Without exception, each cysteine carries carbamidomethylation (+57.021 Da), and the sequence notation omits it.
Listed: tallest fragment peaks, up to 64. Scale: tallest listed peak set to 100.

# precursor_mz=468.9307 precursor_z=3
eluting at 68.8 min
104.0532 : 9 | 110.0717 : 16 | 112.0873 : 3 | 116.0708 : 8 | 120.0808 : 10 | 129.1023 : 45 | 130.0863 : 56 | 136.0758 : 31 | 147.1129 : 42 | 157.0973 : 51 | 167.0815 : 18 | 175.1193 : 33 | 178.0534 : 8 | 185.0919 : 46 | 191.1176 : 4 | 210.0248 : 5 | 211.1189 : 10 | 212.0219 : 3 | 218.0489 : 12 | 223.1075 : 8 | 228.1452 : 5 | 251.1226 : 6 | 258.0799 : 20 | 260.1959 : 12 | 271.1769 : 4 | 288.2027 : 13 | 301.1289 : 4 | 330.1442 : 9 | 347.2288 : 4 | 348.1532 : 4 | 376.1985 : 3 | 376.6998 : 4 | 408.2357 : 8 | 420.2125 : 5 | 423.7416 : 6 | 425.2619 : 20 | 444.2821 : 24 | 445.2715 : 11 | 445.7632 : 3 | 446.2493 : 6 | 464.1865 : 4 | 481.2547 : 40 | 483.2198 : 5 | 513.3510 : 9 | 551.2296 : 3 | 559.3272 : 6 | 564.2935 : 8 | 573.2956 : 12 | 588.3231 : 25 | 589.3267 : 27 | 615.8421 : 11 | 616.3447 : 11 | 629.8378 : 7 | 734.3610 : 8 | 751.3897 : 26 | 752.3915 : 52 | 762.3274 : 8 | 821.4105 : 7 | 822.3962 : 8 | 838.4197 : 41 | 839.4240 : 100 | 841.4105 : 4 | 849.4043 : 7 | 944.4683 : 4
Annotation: 147.1129 y1 | 260.1959 y2 | 347.2288 y3 | 444.2821 y4 | 589.3267 y10++ | 228.1452 b2 | 446.2493 b4 | 559.3272 b5 | 423.7416 b7++ | 481.2547 b8++ | 573.2956 b10++ | 629.8378 b11++ | 129.1023 y1-H2O | 130.0863 y1-NH3 | 211.1189 b2-NH3 | 944.4683 b8-NH3 | 564.2935 b10-H2O++ | 104.0532 immonium M | 112.0873 immonium R-NH3 | 120.0808 immonium F
Leading candidate: ARAFIMRDPSLK, 99%
Modifications: none | Elemental formula: C62H105N19O16S | Matched intensity: 33% | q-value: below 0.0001 | Organism: Leishmania tarentolae | Measured neutral mass: 1403.770 Da

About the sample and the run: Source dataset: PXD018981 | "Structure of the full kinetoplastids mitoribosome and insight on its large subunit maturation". Organisms in this study: Leishmania tarentolae and Trypanosoma cruzi cruzi. Proteolytic enzyme: trypsin. Instrument: Q Exactive.